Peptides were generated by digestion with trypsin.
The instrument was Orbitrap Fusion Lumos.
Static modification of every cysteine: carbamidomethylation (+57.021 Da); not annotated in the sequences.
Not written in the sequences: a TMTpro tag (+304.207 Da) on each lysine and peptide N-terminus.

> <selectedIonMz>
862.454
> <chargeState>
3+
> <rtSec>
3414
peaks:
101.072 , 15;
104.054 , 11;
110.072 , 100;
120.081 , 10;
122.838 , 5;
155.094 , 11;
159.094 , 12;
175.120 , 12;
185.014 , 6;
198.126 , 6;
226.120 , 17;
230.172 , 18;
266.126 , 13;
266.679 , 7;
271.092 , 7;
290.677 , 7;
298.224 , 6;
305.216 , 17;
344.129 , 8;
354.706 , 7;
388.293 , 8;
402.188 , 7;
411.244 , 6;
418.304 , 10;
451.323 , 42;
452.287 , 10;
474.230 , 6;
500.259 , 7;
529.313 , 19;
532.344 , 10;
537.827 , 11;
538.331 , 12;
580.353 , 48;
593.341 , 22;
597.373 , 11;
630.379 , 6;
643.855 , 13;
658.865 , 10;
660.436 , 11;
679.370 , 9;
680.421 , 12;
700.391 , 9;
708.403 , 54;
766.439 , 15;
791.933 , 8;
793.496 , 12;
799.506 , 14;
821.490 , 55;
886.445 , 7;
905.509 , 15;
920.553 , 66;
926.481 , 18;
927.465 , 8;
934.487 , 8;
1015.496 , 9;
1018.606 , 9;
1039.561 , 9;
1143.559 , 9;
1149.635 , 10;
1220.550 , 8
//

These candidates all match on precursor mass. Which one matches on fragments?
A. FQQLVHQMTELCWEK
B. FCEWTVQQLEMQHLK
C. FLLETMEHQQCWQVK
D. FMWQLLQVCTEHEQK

The answer is FQQLVHQMTELCWEK, option A. Matched ions (b and y): 12 for A, 2 for B, 3 for C and 2 for D.

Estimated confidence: 0.90
Peaks accounted for:
451.323	y1
766.439	y3
926.481	y4
1039.561	y5
452.287	b1
580.353	b2
708.403	b3
821.490	b4
920.553	b5
529.313	b6++
593.341	b7++
658.865	b8++
700.391	b9-H2O++
793.496	a4
266.126	HQ internal
101.072	Imm-Q
104.054	Imm-M
110.072	Imm-H
120.081	Imm-F
159.094	Imm-W
305.216	whole tag